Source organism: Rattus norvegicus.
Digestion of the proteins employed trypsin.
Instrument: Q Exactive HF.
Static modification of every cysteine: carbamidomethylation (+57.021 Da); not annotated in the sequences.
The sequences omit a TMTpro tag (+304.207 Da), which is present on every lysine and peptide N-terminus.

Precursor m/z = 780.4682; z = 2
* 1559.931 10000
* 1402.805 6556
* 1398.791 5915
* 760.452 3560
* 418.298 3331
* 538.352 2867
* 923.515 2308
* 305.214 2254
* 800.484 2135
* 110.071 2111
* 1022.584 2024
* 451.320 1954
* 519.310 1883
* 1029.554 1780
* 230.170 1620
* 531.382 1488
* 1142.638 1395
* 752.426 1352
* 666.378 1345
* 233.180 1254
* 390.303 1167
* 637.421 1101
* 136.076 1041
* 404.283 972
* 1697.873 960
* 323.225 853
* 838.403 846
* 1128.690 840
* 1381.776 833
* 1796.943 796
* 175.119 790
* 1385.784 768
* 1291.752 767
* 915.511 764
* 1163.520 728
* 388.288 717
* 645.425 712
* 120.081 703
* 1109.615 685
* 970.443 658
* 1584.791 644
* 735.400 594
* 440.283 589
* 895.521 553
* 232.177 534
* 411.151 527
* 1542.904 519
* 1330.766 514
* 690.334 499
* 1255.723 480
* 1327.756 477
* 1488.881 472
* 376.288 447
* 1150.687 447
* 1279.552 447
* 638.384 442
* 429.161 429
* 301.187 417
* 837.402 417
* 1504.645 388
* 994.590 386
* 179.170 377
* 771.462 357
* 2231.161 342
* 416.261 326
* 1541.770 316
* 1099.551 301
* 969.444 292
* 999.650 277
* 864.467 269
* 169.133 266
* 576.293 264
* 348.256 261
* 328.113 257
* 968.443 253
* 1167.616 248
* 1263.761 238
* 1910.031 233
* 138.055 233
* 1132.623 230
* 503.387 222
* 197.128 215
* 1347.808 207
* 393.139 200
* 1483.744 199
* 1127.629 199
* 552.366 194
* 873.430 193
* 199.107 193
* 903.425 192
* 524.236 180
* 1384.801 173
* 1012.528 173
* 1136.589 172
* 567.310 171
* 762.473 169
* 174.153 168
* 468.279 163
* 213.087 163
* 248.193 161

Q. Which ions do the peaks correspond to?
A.
451.320 → y1+
538.352 → y2+
637.421 → y3+
800.484 → y4+
915.511 → y5+
1029.554 → y6+
1142.638 → y7+
418.298 → b1+
531.382 → b2+
645.425 → b3+
760.452 → b4+
923.515 → b5+
1022.584 → b6+
1109.615 → b7+
1012.528 → y6-NH3+
390.303 → a1+
503.387 → a2+
895.521 → a5+
994.590 → a6+
771.462 → p-H2O++
1559.931 → p+
393.139 → int NDY
136.076 → immonium Y
305.214 → intact tag

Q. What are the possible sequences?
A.
* LINDYVSK [very strong]

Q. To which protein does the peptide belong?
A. Serine protease inhibitor A3N (Serpina3n, P09006), residues 177 to 184; number of other genes with the same peptide: 2.

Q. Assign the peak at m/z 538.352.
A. It is y2+ at m/z 538.352: the last 2 residues (SK), charge 1+.

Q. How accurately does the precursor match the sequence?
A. The theoretical value, m/z 780.4681, yields a relative error of +0.2 ppm.

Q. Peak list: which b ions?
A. b1, b2, b3, b4, b5, b6 and b7.